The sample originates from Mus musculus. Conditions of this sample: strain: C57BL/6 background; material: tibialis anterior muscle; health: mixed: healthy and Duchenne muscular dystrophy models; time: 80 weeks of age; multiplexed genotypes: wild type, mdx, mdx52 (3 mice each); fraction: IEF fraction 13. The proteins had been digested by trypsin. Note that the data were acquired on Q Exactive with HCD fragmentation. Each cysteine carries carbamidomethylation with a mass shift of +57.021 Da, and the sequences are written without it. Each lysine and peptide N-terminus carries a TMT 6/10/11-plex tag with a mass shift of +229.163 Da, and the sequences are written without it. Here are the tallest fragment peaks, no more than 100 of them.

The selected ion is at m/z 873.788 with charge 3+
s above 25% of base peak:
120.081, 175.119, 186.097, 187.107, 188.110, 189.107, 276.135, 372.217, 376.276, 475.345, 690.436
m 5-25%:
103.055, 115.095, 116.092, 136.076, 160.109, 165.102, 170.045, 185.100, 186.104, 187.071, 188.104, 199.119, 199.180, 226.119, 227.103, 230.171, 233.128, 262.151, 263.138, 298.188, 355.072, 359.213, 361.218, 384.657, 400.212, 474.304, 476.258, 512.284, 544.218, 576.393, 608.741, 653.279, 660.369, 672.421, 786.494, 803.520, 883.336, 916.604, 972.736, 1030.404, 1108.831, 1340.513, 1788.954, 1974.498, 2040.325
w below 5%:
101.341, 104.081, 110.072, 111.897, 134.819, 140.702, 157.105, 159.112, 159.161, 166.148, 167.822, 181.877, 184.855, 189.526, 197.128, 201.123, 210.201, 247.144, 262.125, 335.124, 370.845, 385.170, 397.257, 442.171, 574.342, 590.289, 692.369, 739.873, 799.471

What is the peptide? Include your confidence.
{"M[Oxidation]EM[Oxidation]DDFGEVFQIILNTVK": 0.99}

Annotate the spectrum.
120.08 -> F immonium | 376.28 -> y1 | 475.35 -> y2 | 690.44 -> y4 | 576.39 -> y3 | 230.17 -> whole tag | 803.52 -> y5 | 1030.40 -> b6 | 883.34 -> b5 | 653.28 -> b3 | 672.42 -> y4-H2O | 916.60 -> y6 | 786.49 -> y5-NH3